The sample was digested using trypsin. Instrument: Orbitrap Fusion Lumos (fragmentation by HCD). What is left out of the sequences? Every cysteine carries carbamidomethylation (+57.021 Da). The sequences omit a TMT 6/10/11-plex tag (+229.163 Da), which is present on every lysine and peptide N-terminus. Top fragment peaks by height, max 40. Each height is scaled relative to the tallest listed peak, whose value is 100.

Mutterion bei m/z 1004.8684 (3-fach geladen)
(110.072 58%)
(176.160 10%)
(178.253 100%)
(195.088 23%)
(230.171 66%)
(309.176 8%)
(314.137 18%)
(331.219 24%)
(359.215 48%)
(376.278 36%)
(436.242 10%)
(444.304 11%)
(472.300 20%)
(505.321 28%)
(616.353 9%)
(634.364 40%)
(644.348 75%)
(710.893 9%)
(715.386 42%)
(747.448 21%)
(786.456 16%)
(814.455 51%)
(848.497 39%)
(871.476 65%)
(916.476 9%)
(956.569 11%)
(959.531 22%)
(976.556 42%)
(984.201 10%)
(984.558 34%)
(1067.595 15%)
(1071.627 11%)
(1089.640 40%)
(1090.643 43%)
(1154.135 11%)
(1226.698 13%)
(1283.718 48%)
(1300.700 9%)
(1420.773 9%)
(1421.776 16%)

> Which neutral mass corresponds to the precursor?
The calculation (m/z − 1.00728) × 3 returns 3011.583 Da.

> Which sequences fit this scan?
EIGDAVGLM[Oxidation]SSSTVHGHLQTIEEK, probability 0.99

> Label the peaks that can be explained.
110.072 immonium H
195.088 internal HG
230.171 cleaved tag
309.176 y3-NH3++
331.219 a1
359.215 b1
376.278 y1
444.304 a2
472.300 b2
505.321 y2
616.353 y3-H2O
634.364 y3
644.348 b4
710.893 y10++
715.386 b5
747.448 y4
786.456 a6
814.455 b6
848.497 y5
871.476 b7
956.569 a8
959.531 y6-NH3
976.556 y6
984.558 b8
1067.595 b9-CH4SO
1071.627 y7-H2O
1089.640 y7
1090.643 y7 13C
1226.698 y8
1283.718 y9
1420.773 y10

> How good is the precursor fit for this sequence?
The theoretical value, m/z 1004.8619, yields a relative error of +6.4 ppm.

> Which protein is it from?
LexA repressor (lexA, B8FWD3), residues 31 to 54.

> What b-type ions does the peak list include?
b1, b2, b4, b5, b6, b7 and b8.

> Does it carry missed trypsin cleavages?
None.